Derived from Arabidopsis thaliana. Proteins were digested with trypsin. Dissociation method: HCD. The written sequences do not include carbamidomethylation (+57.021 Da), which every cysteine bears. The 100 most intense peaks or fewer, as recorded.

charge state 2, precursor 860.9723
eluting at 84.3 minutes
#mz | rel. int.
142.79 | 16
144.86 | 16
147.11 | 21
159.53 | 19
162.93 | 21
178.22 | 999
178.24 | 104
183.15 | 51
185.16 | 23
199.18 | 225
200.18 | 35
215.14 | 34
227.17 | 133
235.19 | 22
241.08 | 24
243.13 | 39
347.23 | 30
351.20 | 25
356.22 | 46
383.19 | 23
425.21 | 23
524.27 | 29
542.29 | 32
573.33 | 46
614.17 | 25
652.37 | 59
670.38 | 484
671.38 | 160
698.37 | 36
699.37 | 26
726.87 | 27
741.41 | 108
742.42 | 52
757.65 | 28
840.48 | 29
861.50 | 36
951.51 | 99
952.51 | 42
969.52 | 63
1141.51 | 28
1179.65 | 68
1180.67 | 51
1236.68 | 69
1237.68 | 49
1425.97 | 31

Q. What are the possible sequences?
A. IIEEGPIT(fo)VAPPETVK
Assignment confidence: strong, 90%

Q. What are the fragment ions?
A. y1 (147.11) | a2 (199.18) | a2 13C (200.18) | internal IE-CO (215.14) | b2 (227.17) | internal IE (243.13) | y3 (347.23) | b3 (356.22) | b5-H2O (524.27) | b5 (542.29) | y5 (573.33) | y6-H2O (652.37) | y6 (670.38) | y6 13C (671.38) | y7 (741.41) | y7 13C (742.42) | y8 (840.48) | y9-H2O (951.51) | y9 (969.52) | y11 (1179.65) | y12 (1236.68) | y12 13C (1237.68)

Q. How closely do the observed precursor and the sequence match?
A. The theoretical value, m/z 860.9720, yields a relative error of +0.3 ppm.

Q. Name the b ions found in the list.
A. b2, b3 and b5.

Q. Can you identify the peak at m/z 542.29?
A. m/z 542.29, ion b5, the first 5 residues (IIEEG), charge 1+.

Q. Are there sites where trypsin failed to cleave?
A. There are none.